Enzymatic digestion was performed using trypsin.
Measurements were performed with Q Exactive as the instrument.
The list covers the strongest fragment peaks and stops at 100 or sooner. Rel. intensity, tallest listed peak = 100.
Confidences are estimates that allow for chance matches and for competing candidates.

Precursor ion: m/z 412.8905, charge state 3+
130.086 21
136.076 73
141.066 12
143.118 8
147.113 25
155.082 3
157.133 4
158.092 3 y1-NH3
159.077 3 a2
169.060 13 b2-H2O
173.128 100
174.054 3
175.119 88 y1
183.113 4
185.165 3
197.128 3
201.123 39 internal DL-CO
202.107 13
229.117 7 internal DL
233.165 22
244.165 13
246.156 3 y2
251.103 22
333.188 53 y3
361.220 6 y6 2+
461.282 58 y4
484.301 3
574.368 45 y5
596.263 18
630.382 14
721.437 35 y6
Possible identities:
  EGTDLFLKSAR [very high, 99%]
Elemental formula: C54H89N15O18 | Calculated monoisotopic mass: 1235.6510 Da | Precursor mass error: -1.1 ppm | Explained intensity: 49% | Bonds covered: 6 of 10 | Order not fixed by the main ion series: E1-L5